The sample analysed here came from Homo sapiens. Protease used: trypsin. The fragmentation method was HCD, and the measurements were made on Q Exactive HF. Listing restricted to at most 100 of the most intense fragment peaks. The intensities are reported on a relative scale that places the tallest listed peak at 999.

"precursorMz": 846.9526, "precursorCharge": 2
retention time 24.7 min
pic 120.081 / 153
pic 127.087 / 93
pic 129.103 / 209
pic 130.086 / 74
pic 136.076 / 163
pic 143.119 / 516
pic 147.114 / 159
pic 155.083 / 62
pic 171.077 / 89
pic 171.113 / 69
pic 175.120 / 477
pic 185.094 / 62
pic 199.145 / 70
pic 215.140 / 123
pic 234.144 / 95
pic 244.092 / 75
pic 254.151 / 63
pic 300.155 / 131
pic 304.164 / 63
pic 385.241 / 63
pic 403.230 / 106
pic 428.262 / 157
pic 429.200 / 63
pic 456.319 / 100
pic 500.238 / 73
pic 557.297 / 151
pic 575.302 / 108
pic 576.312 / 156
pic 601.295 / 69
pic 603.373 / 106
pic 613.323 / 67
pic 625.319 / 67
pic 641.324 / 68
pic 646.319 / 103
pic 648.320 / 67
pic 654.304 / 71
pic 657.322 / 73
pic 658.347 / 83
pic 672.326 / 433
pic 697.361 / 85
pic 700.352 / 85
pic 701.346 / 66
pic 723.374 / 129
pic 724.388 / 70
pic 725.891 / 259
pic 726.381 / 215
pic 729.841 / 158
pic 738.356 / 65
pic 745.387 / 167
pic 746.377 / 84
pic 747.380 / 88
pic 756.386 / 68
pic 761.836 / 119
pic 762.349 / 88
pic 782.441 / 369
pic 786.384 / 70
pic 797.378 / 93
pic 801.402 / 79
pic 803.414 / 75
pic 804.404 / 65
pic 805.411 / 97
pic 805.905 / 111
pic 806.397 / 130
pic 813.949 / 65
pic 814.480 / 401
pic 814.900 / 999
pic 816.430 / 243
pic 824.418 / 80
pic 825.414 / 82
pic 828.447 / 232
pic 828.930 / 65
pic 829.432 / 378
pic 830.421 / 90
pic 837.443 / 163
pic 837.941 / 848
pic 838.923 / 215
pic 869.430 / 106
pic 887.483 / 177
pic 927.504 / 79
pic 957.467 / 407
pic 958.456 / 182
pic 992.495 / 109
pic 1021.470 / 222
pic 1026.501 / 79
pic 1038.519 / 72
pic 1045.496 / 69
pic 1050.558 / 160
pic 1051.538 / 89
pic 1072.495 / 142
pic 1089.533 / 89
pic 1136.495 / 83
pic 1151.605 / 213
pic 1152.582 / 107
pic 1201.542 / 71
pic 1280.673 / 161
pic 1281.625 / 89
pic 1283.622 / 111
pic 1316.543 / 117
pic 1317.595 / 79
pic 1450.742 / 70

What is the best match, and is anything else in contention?
ELGLETYK[Methyl]VNEVER
Assignment confidence: 90%

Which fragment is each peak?
837.941  prec-H2O(2+)
175.120  y1
725.891  y12(2+)
1151.605  y9
887.483  y7
745.387  y6
136.076  imm Y
1280.673  y10
1050.558  y8
576.312  y9(2+)
300.155  b3
806.397  b7
215.140  a2
403.230  y3
646.319  y5
697.361  y11(2+)
1450.742  y12
625.319  b6-H2O
304.164  y2

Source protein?
Amine oxidase [flavin-containing] B (MAOB, P27338), residues 74 to 87.